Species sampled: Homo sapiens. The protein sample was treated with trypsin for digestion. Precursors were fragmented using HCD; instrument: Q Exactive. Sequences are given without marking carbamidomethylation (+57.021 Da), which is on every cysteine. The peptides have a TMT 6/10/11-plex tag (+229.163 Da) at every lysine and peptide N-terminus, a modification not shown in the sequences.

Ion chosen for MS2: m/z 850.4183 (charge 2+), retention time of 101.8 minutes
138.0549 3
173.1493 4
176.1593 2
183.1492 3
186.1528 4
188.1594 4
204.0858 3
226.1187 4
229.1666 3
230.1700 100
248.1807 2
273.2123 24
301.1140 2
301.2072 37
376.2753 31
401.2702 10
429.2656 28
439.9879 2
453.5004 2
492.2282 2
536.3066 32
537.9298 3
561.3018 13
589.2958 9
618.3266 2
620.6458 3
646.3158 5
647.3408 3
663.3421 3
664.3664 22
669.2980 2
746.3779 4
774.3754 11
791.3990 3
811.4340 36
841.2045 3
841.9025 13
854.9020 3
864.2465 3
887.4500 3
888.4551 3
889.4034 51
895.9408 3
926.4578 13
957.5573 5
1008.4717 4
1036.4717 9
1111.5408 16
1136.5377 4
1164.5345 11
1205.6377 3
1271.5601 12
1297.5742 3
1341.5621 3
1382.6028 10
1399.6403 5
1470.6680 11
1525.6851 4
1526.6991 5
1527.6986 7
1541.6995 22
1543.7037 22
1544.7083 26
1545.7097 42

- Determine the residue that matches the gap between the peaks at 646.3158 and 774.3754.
  Gap 128.0596: glutamine (Q), residue mass 128.0586.

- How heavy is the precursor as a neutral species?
  From (m/z − 1.00728) × 2 we get 1698.822 Da.

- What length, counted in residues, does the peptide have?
  Length: 10 residues.

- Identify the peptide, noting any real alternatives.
  AQCGQDFQCK [very strong, 99%]

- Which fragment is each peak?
  230.1700 whole tag | 273.2123 a1 | 301.1140 internal GQD | 301.2072 b1 | 376.2753 y1 | 401.2702 a2 | 429.2656 b2 | 536.3066 y2 | 561.3018 a3 | 589.2958 b3 | 618.3266 a4 | 646.3158 b4 | 647.3408 y3-17 | 664.3664 y3 | 746.3779 a5 | 774.3754 b5 | 811.4340 y4 | 841.9025 precursor-17^2 | 889.4034 b6 | 926.4578 y5 | 1008.4717 a7 | 1036.4717 b7 | 1111.5408 y7 | 1136.5377 a8 | 1164.5345 b8 | 1271.5601 y8 | 1382.6028 y9-17 | 1399.6403 y9

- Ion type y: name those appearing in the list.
  y1, y2, y3, y4, y5, y7, y8 and y9.

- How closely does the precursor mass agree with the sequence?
  The computed m/z is 850.4185; the error is therefore -0.2 ppm.

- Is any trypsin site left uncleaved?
  No site was missed.